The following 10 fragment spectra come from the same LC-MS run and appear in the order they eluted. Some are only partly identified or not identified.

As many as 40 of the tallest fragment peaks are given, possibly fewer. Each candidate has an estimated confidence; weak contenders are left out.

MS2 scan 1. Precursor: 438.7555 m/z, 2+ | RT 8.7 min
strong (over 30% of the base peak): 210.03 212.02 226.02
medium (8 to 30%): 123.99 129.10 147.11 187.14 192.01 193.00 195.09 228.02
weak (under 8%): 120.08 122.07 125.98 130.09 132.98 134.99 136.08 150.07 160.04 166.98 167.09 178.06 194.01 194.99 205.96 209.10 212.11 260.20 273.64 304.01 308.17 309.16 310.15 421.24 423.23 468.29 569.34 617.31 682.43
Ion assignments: y1-H2O (129.10), y1-NH3 (130.09), y1 (147.11), a2 (167.09), b2 (195.09), y2 (260.20), b5²⁺ (273.64), b3 (308.17), b6²⁺ (309.16), y4 (468.29), y5 (569.34), b6 (617.31), y6 (682.43)
Proposed sequence: GHLTHALK
Assignment confidence: 0.99
Formula: C39H65N13O10 | Mass error: -1.5 ppm | Cleavage: one end was not made by the enzyme

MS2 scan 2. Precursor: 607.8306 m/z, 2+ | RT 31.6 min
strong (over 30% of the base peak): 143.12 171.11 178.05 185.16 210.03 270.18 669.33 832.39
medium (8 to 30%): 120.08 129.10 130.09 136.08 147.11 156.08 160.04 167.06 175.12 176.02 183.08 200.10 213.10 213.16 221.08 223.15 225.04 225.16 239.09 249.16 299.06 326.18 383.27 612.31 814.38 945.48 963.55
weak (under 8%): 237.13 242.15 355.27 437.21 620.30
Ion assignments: Imm-Y (136.08), a2 (143.12), y1 (156.08), b2 (171.11), VI-CO internal (185.16), y2 (213.10), VI internal (213.16), QL internal (242.15), b3 (270.18), y3 (326.18), a4 (355.27), b4 (383.27), y4-NH3 (437.21), y6 (612.31), y7 (669.33), y8-H2O (814.38), y8 (832.39), y9 (945.48)
Proposed sequence: AVVIYGGTQLGH
Assignment confidence: 0.99
Formula: C55H87N15O16 | Mass error: +0.9 ppm | Cleavage: one end was not made by the enzyme

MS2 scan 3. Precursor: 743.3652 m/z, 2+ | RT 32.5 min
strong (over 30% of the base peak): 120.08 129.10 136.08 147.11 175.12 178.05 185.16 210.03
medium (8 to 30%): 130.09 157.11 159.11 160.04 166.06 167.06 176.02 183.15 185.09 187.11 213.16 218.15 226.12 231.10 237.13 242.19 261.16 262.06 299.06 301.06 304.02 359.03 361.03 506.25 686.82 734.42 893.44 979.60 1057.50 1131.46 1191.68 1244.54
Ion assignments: Imm-F (120.08), y1-H2O (129.10), y1-NH3 (130.09), y1 (147.11), b2 (242.19), y2 (261.16), y11²⁺ (686.82), y9 (1131.46), y10 (1244.54)
Proposed sequence: LKIDDFNDELNK with a sodium ion in place of a proton (+21.982 Da); the site is not settled
Assignment confidence: 0.40

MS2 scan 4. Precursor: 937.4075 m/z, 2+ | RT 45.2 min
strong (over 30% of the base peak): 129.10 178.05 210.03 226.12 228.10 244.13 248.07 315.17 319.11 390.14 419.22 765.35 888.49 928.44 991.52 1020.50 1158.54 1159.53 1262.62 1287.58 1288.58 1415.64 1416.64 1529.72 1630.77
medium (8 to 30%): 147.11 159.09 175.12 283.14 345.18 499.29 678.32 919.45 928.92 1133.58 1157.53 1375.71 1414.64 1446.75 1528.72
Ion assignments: y1-H2O (129.10), y1 (147.11), Imm-W (159.09), b2 (248.07), b3 (319.11), y3-NH3 (345.18), b4 (390.14), y4 (419.22)
Proposed sequence: SC[+57.0215]AAAGTEC[+47.9847]LISGWGNTK
Assignment confidence: 0.35

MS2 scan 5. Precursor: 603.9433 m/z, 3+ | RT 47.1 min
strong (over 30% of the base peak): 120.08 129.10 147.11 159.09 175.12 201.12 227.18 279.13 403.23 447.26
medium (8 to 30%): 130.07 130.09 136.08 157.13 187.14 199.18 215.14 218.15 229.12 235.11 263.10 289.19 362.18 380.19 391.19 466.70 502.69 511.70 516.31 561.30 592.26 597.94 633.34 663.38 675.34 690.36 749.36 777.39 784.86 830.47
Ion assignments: Imm-F (120.08), y1 (175.12), a2 (215.14), b3-H2O (362.18), b3 (380.19), y3 (391.19), b8-H2O²⁺ (502.69), b8²⁺ (511.70), y5 (561.30), precursor-H2O³⁺ (597.94), y6 (675.34)
Proposed sequence: ELHIFDNDLNGISER with a calcium ion in place of two protons (+37.947 Da) (unlocalised)
Assignment confidence: 0.40

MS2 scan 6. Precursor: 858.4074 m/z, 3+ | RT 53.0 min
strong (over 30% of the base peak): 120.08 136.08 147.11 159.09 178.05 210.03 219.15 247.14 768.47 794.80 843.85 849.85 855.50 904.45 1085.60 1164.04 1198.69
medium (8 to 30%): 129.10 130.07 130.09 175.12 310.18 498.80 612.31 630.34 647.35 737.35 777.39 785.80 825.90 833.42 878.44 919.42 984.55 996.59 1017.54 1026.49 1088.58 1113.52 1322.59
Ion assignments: Imm-F (120.08), y1-H2O (129.10), y1-NH3 (130.09), Imm-Y (136.08), y1 (147.11), a2 (219.15), b2 (247.14), y2 (310.18), y5 (647.35), y13²⁺ (737.35), y7 (833.42), y8 (904.45), y17²⁺ (919.42), y9 (1017.54), y19²⁺ (1026.49), y10 (1088.58), y21²⁺ (1113.52), y22²⁺ (1164.04), b13 (1322.59)
Proposed sequence: VFTSSTISGGYAEYALAADHTVYK + a sodium ion in place of a proton (+21.982 Da) (site open)
Assignment confidence: 0.90

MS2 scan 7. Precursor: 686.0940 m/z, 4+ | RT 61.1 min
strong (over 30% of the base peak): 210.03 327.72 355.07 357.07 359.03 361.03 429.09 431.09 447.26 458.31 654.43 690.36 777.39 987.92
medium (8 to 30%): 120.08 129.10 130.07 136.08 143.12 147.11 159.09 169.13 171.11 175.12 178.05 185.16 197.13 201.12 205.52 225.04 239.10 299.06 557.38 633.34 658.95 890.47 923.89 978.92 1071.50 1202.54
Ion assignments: Imm-F (120.08), y1 (175.12), y6²⁺ (327.72), y4 (458.31), y5 (557.38), y6 (654.43), b18³⁺ (658.95), b18-H2O²⁺ (978.92), b18²⁺ (987.92)
Proposed sequence: KTFSHELSDFGLESTAGEIPVVAIR with a calcium ion in place of two protons (+37.947 Da); the site is not settled
Assignment confidence: 0.40

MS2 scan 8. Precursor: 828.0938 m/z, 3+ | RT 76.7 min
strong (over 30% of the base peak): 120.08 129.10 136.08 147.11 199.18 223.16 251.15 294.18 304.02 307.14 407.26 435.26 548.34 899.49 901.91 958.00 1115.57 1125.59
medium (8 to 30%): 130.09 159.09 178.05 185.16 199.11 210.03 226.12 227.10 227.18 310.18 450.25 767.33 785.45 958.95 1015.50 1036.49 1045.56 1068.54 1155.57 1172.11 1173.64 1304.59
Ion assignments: y1-H2O (129.10), y1-NH3 (130.09), y1 (147.11), a2 (199.11), b2 (227.10), y2 (307.14), b4-H2O (435.26), b5-H2O (548.34), PQLC[+57.0215]HM internal (767.33), y15²⁺ (901.91), b17-H2O²⁺ (958.00), y9 (1036.49), y11 (1304.59)
Proposed sequence: EPILLIPQLC[+57.0215]HMTGLTDEIC[+57.0215]K picked at isotope +1
Assignment confidence: 0.90
Formula: C108H181N27O33S3

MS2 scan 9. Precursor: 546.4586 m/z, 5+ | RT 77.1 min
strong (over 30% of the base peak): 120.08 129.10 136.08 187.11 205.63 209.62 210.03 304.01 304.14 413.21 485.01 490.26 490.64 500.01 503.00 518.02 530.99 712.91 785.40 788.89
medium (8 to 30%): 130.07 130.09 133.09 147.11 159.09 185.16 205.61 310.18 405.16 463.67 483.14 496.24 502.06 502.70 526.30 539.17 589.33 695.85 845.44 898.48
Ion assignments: no ion series assigned
Proposed sequence: unidentified

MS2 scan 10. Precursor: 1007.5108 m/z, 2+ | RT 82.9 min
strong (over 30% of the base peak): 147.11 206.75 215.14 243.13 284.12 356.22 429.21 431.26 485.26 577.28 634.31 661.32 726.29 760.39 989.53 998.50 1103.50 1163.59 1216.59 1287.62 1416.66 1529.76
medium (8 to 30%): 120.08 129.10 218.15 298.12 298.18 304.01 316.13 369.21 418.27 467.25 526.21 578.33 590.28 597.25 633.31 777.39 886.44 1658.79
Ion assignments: y1-H2O (129.10), y1 (147.11), a2 (215.14), y2 (218.15), b2 (243.13), b3 (356.22), b4-H2O (467.25), b4 (485.26), y17²⁺ (886.44), precursor-H2O²⁺ (998.50), y11 (1103.50), y12 (1216.59), y13 (1287.62), y14 (1416.66), y15 (1529.76), y16 (1658.79)
Proposed sequence: ELLELEALSMAVESTGTAK with a sodium ion in place of a proton (+21.982 Da) (unlocalised)
Assignment confidence: 0.90

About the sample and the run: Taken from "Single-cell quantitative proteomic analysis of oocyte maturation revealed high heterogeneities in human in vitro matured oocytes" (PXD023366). Organism of origin: Homo sapiens. Recorded for this sample: material: oocyte (single cell); time: germinal vesicle stage; treatment: none (immature). The digesting enzyme was trypsin. The instrument was Q Exactive HF, and the fragmentation method was HCD.